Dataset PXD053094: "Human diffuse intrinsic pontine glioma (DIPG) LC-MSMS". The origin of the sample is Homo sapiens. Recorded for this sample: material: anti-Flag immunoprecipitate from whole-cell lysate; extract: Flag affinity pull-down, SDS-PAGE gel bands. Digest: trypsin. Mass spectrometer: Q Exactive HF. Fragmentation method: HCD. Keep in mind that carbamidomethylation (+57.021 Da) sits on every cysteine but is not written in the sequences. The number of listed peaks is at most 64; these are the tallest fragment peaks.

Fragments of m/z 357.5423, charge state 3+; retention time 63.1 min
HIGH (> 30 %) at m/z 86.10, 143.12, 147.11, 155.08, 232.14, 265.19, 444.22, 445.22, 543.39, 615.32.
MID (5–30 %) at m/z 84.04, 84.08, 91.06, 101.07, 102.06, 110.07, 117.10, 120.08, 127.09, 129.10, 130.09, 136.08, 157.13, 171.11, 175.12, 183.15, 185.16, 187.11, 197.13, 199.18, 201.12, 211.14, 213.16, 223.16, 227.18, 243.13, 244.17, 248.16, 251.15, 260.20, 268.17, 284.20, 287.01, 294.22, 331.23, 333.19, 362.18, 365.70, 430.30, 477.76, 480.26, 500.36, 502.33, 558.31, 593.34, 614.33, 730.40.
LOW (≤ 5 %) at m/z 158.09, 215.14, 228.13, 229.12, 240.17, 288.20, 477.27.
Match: VQLHIFTGR (99%)
Molecular formula: C49H79N15O12; Calculated mass: 1069.6033 Da; Precursor error: +1.7 ppm; Backbone bonds with an ion: 7 of 8; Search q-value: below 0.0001; Protein: Zinc finger C3H1 domain-containing protein (ZFC3H1, O60293); Organism: Homo sapiens; Measured neutral mass: 1069.605 Da
Peak assignments:
m/z 84.04: immonium Q-NH3
m/z 86.10: immonium L/I
m/z 101.07: immonium Q
m/z 110.07: immonium H
m/z 120.08: immonium F
m/z 158.09: y1-NH3
m/z 175.12: y1
m/z 228.13: b2
m/z 232.14: y2
m/z 333.19: y3
m/z 365.70: y6^2
m/z 477.27: y8-H2O^2
m/z 477.76: y8-NH3^2
m/z 480.26: y4
m/z 593.34: y5
m/z 730.40: y6